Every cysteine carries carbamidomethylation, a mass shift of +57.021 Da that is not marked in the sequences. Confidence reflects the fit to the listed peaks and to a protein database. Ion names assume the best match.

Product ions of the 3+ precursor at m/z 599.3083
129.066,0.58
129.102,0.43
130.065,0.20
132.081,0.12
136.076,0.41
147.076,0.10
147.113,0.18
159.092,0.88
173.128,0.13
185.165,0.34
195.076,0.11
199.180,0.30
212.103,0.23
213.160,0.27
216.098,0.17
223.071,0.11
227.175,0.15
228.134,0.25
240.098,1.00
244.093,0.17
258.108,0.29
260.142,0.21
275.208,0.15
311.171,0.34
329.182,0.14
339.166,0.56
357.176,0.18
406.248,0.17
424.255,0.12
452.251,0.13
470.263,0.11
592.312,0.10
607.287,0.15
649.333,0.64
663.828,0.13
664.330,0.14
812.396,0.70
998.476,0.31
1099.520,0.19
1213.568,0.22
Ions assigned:
- 240.098: b2-H2O
- 159.092: immonium W
- 812.396: y7
- 649.333: y6
- 339.166: b3-H2O
- 129.102: y1-H2O
- 136.076: immonium Y
- 185.165: int(VI-CO)
- 998.476: y8
- 199.180: int(II-CO)
- 258.108: b2
- 213.160: int(VI)
- 228.134: int(QV)
- 1213.568: y10
- 260.142: int(MK)
- 1099.520: y9
- 357.176: b3
- 147.113: y1
- 406.248: y3
- 216.098: int(NT)
- 244.093: int(GGE)
- 607.287: y10++
- 275.208: y2
- 227.175: int(II)
- 664.330: y11++ isotope
- 329.182: a3
- 663.828: y11++
- 452.251: b4-H2O
- 470.263: b4
- 592.312: y5
Rank 1: EQVIINTWYGGEMKK (prob. 0.70) / EQVILNTWYGGEMKK (prob. 0.30)
Leucine and isoleucine cannot be told apart here.
Observed mass: 1794.903 Da

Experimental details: Protease: trypsin. Instrument and fragmentation method: Q Exactive, HCD.